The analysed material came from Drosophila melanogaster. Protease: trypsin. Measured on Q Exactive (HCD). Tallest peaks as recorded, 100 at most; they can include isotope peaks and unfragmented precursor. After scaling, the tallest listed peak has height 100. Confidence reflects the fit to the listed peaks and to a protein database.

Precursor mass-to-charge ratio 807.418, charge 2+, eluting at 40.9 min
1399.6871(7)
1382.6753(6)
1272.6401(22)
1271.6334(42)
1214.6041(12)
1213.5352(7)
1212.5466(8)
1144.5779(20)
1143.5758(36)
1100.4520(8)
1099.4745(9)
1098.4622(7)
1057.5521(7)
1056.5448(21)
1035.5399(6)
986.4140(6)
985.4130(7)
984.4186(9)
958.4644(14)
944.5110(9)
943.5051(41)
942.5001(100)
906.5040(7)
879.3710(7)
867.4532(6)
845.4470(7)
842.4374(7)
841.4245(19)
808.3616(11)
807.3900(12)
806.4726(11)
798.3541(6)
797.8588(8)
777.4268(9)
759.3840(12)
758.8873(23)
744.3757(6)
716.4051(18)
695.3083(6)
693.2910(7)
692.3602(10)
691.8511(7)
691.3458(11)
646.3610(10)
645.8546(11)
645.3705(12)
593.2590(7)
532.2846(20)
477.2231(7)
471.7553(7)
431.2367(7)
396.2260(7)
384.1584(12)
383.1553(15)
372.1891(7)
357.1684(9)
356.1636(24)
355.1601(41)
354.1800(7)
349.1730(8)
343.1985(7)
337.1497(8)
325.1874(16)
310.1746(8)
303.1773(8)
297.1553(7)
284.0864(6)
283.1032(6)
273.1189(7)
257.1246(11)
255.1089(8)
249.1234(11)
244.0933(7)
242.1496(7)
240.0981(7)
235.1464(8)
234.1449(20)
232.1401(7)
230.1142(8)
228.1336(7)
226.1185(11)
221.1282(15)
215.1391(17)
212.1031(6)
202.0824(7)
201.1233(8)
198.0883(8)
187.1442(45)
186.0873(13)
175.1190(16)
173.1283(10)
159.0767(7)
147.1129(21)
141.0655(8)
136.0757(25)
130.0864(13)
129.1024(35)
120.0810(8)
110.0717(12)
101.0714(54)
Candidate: TLQGASNPEALTQAGR
Assignment confidence: 99%
Modified residues: none | Elemental formula: C66H112N22O25 | Calculated monoisotopic mass: 1612.8169 Da | Matched intensity: 45% | Cleavages seen: 14 of 15 | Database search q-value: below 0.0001 | Residues whose order the peaks leave open: T1-L2
Fragment annotation: y(9) (942.5001); imm. Q (101.0714); a(2) (187.1442); y(13) (1271.6334); y(9) M+1 (943.5051); y(11) (1143.5758); y(13) M+1 (1272.6401); y(10) (1056.5448); y(11) M+1 (1144.5779); y(5) (532.2846); y(7) (716.4051); b(2) (215.1391); y(1) (175.1190); b(3)-H2O (325.1874); y(12) (1214.6041); y(6) (645.3705); QGA internal (257.1246); y(14)-H2O++ (691.3458); y(9) M+2 (944.5110); y(3) (303.1773); ASN-H2O internal (255.1089); y(10) M+1 (1057.5521); y(2) (232.1401); y(14) (1399.6871); y(4) (431.2367); ASN internal (273.1189); y(8) (845.4470); b(3) (343.1985); y(14)-H2O++ M+1 (691.8511); y(9)++ (471.7553)